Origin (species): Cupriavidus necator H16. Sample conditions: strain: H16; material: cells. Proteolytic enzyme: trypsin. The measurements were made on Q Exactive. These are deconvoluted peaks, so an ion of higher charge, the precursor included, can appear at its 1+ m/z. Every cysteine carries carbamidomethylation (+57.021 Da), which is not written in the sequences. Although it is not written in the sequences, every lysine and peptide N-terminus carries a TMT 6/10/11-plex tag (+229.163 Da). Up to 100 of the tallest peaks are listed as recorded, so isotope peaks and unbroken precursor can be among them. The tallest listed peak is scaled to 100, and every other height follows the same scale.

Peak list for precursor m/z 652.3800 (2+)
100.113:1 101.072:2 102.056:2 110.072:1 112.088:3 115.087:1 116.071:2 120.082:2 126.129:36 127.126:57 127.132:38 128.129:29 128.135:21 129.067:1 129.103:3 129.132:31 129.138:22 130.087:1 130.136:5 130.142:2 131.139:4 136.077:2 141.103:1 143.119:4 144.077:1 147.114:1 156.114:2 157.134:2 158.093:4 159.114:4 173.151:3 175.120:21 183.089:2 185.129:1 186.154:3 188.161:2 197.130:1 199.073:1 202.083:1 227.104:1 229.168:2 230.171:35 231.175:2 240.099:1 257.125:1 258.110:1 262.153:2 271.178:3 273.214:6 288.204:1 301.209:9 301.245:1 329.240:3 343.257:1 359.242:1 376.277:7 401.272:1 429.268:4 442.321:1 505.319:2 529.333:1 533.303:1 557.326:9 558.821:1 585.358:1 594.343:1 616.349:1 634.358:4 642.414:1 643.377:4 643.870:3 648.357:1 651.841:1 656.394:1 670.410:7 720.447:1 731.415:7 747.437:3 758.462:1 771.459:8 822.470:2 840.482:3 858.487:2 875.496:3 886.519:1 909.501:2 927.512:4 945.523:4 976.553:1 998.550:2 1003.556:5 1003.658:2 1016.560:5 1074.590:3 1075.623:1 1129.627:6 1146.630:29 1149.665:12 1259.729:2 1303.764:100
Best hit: AQQLTSSAIR [99%]
Modifications: only the fixed ones; Elemental formula: C52[13C]4H99N16[15N]O18; Calculated monoisotopic mass: 1302.7459 Da; Precursor error: -0.3 ppm; Explained intensity: 77%; Bonds covered: 9 of 9; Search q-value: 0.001; From protein: PLP-dependent aminotransferase family protein (H16_A2662, Q0K8C9); Protein's organism: Cupriavidus necator; Order not fixed by the main ion series: none
Fragment matches: Q immonium = 101.072, R-NH3 immonium = 112.088, reporter = 126.129, reporter = 127.126, reporter = 127.132, reporter = 128.129, reporter = 128.135, reporter = 129.132, reporter = 129.138, reporter = 130.136, reporter = 130.142, reporter = 131.139, y1-NH3 = 158.093, y1 = 175.120, cleaved tag = 230.171, cleaved tag iso1 = 231.175, y2-NH3 = 271.178, a1 = 273.214, y2 = 288.204, b1 = 301.209, y3 = 359.242, a2 = 401.272, b2 = 429.268, a3 = 529.333, y5 = 533.303, b3 = 557.326, y6-H2O = 616.349, y6 = 634.358, a4 = 642.414, prec-H2O(2+) = 643.377, prec-NH3(2+) = 643.870, b4 = 670.410, y7 = 747.437, b5 = 771.459, b6-H2O = 840.482, b6 = 858.487, y8 = 875.496, b7-H2O = 927.512, b7 = 945.523, b8-H2O = 998.550, y9 = 1003.556, b8 = 1016.560, prec = 1303.764